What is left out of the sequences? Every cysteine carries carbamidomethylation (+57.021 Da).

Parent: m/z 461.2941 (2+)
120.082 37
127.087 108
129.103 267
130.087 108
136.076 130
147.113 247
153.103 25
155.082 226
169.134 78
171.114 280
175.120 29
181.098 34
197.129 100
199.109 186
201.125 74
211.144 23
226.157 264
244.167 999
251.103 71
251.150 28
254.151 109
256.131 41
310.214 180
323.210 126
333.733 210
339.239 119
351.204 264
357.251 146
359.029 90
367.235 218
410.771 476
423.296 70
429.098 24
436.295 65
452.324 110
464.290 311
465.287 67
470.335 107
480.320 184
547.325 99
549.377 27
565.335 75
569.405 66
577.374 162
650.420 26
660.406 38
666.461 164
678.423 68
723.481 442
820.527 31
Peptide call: TPGPVIIPK
Conf.: almost certain, 99%
Also possible: none
Modified residues: none
Theoretical neutral mass: 920.5695 Da
Mass error: +4.5 ppm
Matched intensity: 87%
Bond coverage: 8 of 8
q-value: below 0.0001
Measured neutral mass: 920.574 Da
Residues the ladder does not order: none
Peak annotations:
int PG-CO: 127.09
y_1-H2O: 129.10
y_1-NH3: 130.09
y_1: 147.11
int PG: 155.08
int PV-CO: 169.13
a_2: 171.11
b_2-H2O: 181.10
int PV: 197.13
b_2: 199.11
int IP: 211.14
y_2-H2O: 226.16
y_2: 244.17
int GPV: 254.15
b_3: 256.13
int PVI: 310.21
y_6++: 333.73
y_3-H2O: 339.24
int PGPV: 351.20
y_3: 357.25
int GPVI: 367.24
y_8++: 410.77
int PVII: 423.30
y_4-H2O: 452.32
int PGPVI: 464.29
y_4: 470.34
b_6-H2O: 547.33
b_6: 565.34
y_5: 569.41
int PGPVII: 577.37
b_7-H2O: 660.41
y_6: 666.46
b_7: 678.42
y_7: 723.48
y_8: 820.53

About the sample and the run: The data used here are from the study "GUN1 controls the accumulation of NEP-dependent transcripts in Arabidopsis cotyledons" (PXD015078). Sampled organism(s): Arabidopsis thaliana. The sample: strain: Col-0; genotype: wild type; material: seedlings (cotyledons); treatment: none (no lincomycin); time: 6 days after sowing; extract: soluble protein fraction. The protease here was trypsin. Tandem mass spectra were obtained on Q Exactive.